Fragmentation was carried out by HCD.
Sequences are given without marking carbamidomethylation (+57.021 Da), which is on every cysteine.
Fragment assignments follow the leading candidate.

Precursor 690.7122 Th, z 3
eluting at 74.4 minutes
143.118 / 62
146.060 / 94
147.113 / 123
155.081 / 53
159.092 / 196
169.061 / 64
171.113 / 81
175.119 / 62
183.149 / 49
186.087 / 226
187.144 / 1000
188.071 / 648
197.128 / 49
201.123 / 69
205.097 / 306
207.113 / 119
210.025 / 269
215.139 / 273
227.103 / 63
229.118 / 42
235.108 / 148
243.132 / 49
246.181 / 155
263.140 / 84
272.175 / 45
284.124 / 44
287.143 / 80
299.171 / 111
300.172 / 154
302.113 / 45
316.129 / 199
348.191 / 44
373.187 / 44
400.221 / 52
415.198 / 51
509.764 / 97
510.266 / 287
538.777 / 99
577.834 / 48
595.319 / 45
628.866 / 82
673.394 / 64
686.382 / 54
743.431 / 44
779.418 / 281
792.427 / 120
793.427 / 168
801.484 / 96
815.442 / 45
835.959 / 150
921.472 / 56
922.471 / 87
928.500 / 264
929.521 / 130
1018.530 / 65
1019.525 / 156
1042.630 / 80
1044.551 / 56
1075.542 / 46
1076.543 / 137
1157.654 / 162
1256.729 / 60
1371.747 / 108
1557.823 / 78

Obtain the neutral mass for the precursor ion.
With 1.00728 as the proton mass, (m/z − 1.00728) × 3 = 2069.115 Da.

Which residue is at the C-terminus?
Lysine (K).

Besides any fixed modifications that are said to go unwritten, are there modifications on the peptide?
No, there is none to report.

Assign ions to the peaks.
  147.113 y1
  246.181 y2
  673.394 y6
  801.484 y7
  1042.630 y9
  1157.654 y10
  1256.729 y11
  628.866 y11++
  1371.747 y12
  686.382 y12++
  1557.823 y13
  779.418 y13++
  835.959 y14++
  928.500 y16++
  215.139 b2
  400.221 b4
  197.128 b2-H2O
  187.144 a2
  299.171 internal-LGQ
  415.198 internal-IWD
  159.092 immonium W

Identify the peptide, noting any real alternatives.
1) TLGQIWDVDLQKNEAIVK (0.99)

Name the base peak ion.
m/z 187.144 is identified as a2, representing the first 2 residues (TL), charge 1+, minus CO.

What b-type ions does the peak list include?
b2 and b4.

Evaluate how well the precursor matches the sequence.
Calculated m/z: 690.7125; error: -0.5 ppm.